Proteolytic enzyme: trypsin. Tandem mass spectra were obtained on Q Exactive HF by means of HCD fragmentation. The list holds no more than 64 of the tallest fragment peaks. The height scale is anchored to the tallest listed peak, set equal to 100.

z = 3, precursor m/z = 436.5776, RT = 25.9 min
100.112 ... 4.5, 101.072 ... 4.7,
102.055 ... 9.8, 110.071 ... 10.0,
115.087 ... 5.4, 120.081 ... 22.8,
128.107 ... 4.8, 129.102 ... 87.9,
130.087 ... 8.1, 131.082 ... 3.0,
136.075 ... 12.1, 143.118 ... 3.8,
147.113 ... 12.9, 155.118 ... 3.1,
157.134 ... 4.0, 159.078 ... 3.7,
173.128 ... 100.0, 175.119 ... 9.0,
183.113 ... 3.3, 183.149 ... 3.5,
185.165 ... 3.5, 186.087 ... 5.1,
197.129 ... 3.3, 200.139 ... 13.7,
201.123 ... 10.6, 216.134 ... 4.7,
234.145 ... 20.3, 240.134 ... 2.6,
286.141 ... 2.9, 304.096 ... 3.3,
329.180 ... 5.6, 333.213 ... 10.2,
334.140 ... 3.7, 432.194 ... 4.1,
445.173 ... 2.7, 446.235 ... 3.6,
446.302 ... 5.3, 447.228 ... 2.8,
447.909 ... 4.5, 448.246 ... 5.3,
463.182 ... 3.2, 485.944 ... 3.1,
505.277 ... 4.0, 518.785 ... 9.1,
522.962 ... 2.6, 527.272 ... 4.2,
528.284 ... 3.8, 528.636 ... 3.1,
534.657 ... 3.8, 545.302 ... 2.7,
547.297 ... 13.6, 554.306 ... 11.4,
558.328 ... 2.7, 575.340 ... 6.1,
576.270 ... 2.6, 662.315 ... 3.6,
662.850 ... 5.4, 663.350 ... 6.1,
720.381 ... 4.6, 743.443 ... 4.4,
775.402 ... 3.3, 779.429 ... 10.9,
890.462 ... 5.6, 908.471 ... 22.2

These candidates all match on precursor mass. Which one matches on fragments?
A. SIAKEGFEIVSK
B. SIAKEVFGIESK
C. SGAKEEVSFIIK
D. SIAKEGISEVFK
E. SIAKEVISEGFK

Option A: SIAKEGFEIVSK.

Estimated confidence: very strong
Matched peaks: 102.055 -> imm E | 120.081 -> imm F | 129.102 -> y(1)-H2O | 130.087 -> y(1)-NH3 | 147.113 -> y(1) | 173.128 -> a(2) | 183.113 -> b(2)-H2O | 200.139 -> int. AK | 201.123 -> b(2) | 216.134 -> y(2)-H2O | 234.145 -> y(2) | 329.180 -> int. AKE | 333.213 -> y(3) | 334.140 -> int. EGF | 446.302 -> y(4) | 463.182 -> int. EGFE | 518.785 -> y(9)^2 | 545.302 -> y(10)-H2O^2 | 554.306 -> y(10)^2 | 575.340 -> y(5) | 779.429 -> y(7) | 890.462 -> y(8)-H2O | 908.471 -> y(8)